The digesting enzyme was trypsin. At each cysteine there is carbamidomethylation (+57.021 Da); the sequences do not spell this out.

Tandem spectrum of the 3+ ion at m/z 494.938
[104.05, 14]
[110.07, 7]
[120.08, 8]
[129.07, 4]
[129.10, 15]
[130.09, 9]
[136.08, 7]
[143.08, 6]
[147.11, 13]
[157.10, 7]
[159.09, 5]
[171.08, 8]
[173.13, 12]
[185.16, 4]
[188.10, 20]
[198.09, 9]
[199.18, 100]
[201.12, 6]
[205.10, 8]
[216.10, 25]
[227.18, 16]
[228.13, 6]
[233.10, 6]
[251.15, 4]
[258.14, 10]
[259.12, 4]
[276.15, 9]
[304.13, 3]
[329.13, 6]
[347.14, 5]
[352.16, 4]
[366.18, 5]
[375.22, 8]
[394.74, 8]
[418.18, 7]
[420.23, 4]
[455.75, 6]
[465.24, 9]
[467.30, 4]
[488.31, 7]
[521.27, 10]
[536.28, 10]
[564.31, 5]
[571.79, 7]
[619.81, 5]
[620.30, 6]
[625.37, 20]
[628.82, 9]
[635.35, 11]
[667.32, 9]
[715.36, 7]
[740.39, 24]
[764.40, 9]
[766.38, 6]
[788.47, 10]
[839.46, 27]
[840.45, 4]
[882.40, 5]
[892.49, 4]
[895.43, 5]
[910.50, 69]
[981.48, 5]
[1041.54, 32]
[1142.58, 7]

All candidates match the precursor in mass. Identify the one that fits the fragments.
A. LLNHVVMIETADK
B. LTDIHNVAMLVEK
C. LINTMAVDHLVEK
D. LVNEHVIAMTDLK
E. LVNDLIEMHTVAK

Answer: C
b and y ions that find a matching peak: 5 for A, 4 for B, 16 for C, 2 for D and 1 for E.

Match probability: 99%
Fragment annotation:
- immonium M, 104.05
- immonium H, 110.07
- y1-H2O, 129.10
- y1-NH3, 130.09
- y1, 147.11
- int. NT-CO, 188.10
- int. NT-H2O, 198.09
- a2, 199.18
- int. TM-CO, 205.10
- int. NT, 216.10
- b2, 227.18
- int. IN, 228.13
- int. TM, 233.10
- int. HL, 251.15
- y2-H2O, 258.14
- y2, 276.15
- int. TMA, 304.13
- int. NTM-H2O, 329.13
- int. NTM, 347.14
- int. VDH, 352.16
- int. DHL, 366.18
- y3, 375.22
- int. NTMA, 418.18
- y7(2+), 420.23
- y8(2+), 455.75
- int. VDHL, 465.24
- y4, 488.31
- y9(2+), 521.27
- y10(2+), 571.79
- y11-H2O(2+), 619.81
- y11-NH3(2+), 620.30
- y5, 625.37
- y11(2+), 628.82
- y6, 740.39
- y7, 839.46
- y8-H2O, 892.49
- y8, 910.50
- y9, 1041.54
- y10, 1142.58